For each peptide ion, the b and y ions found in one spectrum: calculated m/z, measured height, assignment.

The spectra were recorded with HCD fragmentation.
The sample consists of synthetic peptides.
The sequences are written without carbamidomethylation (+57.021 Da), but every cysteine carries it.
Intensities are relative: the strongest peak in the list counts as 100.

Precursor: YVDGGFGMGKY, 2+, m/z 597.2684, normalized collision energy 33
1030.466:17.6 y10,
1012.456:3.6 b10,
931.398:100.0 y9,
816.371:29.1 y8,
759.349:8.3 y7,
702.328:7.3 y6,
555.260:18.1 y5,
498.238:7.5 y4,
378.166:6.2 b3,
367.198:26.6 y3,
310.176:17.1 y2,
263.139:20.2 b2,
182.081:15.7 y1

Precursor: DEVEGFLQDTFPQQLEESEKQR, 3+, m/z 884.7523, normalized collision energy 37
1734.829:3.6 y14,
1619.802:5.2 y13,
1518.755:10.0 y12,
1371.686:75.0 y11,
1274.634:6.8 y10,
1146.575:16.9 y9,
1018.516:23.7 y8,
905.432:26.5 y7,
776.390:17.6 y6,
759.881:4.9 y12 2+,
686.347:28.0 y11 2+,
677.278:2.3 b6,
647.347:20.8 y5,
637.820:2.5 y10 2+,
560.315:5.6 y4,
473.188:2.3 b4,
431.272:13.9 y3,
344.145:18.0 b3,
303.178:7.3 y2,
245.077:100.0 b2,
175.119:14.0 y1

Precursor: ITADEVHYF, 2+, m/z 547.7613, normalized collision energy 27
981.431:76.8 y8,
929.436:1.3 b8,
880.384:100.0 y7,
809.346:23.8 y6,
766.373:3.3 b7,
694.320:7.6 y5,
565.277:7.3 y4,
530.246:2.6 b5,
491.219:5.6 y8 2+,
466.208:27.1 y3,
440.695:1.5 y7 2+,
401.203:2.7 b4,
383.690:1.4 b7 2+,
329.150:2.8 y2,
215.139:46.3 b2,
166.086:10.6 y1

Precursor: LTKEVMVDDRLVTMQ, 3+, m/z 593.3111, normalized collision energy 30
977.472:4.2 y8,
916.481:1.9 b8,
862.445:2.1 y7,
816.428:8.4 b14 2+,
750.908:23.0 b13 2+,
702.385:7.8 b6,
700.384:17.5 b12 2+,
650.850:13.2 b11 2+,
594.308:7.5 b10 2+,
571.345:7.6 b5,
472.277:8.5 b4,
379.165:5.2 y3,
343.234:2.4 b3,
278.117:14.8 y2,
215.139:4.1 b2,
147.076:100.0 y1

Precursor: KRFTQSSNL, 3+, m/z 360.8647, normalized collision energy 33
835.442:19.1 b7,
748.410:39.1 b6,
661.378:85.7 b5,
533.319:37.4 b4,
475.246:54.2 b8 2+,
418.225:21.8 b7 2+,
374.709:41.2 b6 2+,
331.193:12.8 b5 2+,
285.203:21.1 b2,
267.163:51.6 b4 2+,
132.102:100.0 y1

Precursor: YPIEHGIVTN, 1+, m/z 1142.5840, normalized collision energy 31
1010.531:14.7 b9,
979.521:10.9 y9,
909.483:70.2 b8,
810.414:100.0 b7,
769.384:14.8 y7,
697.330:61.4 b6,
503.250:17.4 b4,
374.207:3.2 b3,
261.123:8.7 b2,
234.108:6.2 y2

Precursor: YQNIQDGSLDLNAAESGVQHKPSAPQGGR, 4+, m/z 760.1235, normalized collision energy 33
1162.608:4.7 y11,
1138.573:3.9 y23 2+,
1134.506:12.5 b10,
1034.549:11.2 y10,
1019.479:6.9 b9,
1010.004:11.6 y20 2+,
952.490:12.3 y19 2+,
906.395:5.0 b8,
895.948:35.3 y18 2+,
838.927:37.4 y17 2+,
803.408:60.6 y16 2+,
769.395:100.0 y8,
767.890:36.4 y15 2+,
762.342:6.8 b6,
759.384:7.8 y23 3+,
703.368:42.7 y14 2+,
672.342:4.8 y7,
659.852:12.3 y13 2+,
647.315:9.5 b5,
585.310:3.3 y6,
581.807:5.7 y11 2+,
559.620:4.3 y17 3+,
535.941:4.1 y16 3+,
519.256:5.3 b4,
517.778:5.6 y10 2+,
514.273:16.8 y5,
469.248:2.4 y14 3+,
449.249:2.4 y9 2+,
440.237:5.0 y13 3+,
406.172:1.7 b3,
385.201:7.0 y8 2+,
292.129:9.4 b2,
289.162:2.5 y3,
232.140:1.7 y2,
175.119:10.9 y1

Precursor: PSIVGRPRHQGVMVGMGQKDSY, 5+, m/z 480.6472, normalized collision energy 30
885.377:3.1 y8,
880.464:1.8 b17 2+,
851.953:3.2 b16 2+,
828.356:3.6 y7,
786.433:41.9 b15 2+,
757.922:5.9 b14 2+,
711.039:4.0 b20 3+,
708.388:100.0 b13 2+,
697.315:38.0 y6,
672.696:1.3 b19 3+,
642.868:81.2 b12 2+,
640.294:5.9 y5,
593.334:16.1 b11 2+,
587.312:1.4 b17 3+,
564.823:1.3 b10 2+,
524.624:27.2 b15 3+,
512.235:26.7 y4,
505.617:7.1 b14 3+,
500.794:1.4 b9 2+,
472.594:52.6 b13 3+,
428.914:74.0 b12 3+,
414.681:2.5 y7 2+,
395.892:15.1 b11 3+,
349.161:5.0 y6 2+,
269.113:4.4 y2,
185.092:6.8 b2,
182.081:26.5 y1

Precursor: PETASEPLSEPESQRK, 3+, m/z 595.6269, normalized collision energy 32
1170.611:17.1 y10,
960.474:48.9 y8,
873.442:29.6 y7,
779.889:29.3 y14 2+,
744.400:100.0 y6,
729.365:14.3 y13 2+,
712.315:6.8 b7,
693.847:23.0 y12 2+,
650.331:8.0 y11 2+,
647.347:9.0 y5,
615.262:58.1 b6,
585.809:49.0 y10 2+,
518.305:17.9 y4,
486.219:8.3 b5,
480.741:8.9 y8 2+,
399.187:5.5 b4,
372.704:63.5 y6 2+,
328.150:7.8 b3,
227.103:34.4 b2,
147.113:20.0 y1